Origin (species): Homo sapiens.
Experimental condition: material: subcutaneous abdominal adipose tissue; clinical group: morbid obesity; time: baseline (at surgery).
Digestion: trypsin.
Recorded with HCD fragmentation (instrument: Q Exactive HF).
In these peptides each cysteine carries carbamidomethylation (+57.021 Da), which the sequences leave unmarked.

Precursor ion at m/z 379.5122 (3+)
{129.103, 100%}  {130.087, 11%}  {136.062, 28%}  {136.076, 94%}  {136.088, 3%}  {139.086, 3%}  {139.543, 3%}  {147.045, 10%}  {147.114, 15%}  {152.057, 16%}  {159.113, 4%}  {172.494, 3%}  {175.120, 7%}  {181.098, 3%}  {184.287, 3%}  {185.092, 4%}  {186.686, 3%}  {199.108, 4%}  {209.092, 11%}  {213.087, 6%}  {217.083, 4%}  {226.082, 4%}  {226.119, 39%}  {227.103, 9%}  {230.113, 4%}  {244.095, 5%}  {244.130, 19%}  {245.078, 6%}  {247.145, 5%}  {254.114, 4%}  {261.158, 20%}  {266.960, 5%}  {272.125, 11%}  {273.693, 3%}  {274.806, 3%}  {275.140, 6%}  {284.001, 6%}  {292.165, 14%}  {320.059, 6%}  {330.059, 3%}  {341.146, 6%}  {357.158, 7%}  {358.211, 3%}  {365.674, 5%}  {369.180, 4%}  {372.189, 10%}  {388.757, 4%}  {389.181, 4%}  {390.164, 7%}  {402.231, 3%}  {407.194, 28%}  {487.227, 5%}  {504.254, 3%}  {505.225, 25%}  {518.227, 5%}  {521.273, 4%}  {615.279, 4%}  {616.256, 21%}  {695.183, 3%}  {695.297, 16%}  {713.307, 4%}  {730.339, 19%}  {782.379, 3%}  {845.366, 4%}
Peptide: YKDPQDENK
Estimated confidence: 99%
Mods: none | Bonds covered: 7 of 8 | Order taken from the database: D6-E7
Labelled peaks: y1-H2O 129.103 | y1-NH3 130.087 | Imm-Y 136.076 | y1 147.114 | int. DP-CO 185.092 | int. DP 213.087 | int. DE-CO 217.083 | int. PQ 226.119 | int. QD 244.095 | y2-NH3 244.130 | int. DE 245.078 | y2 261.158 | b2-NH3 275.140 | b2 292.165 | int. DPQ 341.146 | y6-NH3^2 357.158 | y6^2 365.674 | y3-H2O 372.189 | b3-H2O 389.181 | b3-NH3 390.164 | b3 407.194 | y8^2 487.227 | b4 504.254 | y4 505.225 | b5-NH3 615.279 | y5-NH3 616.256 | y6-NH3 713.307 | y6 730.339 | y7 845.366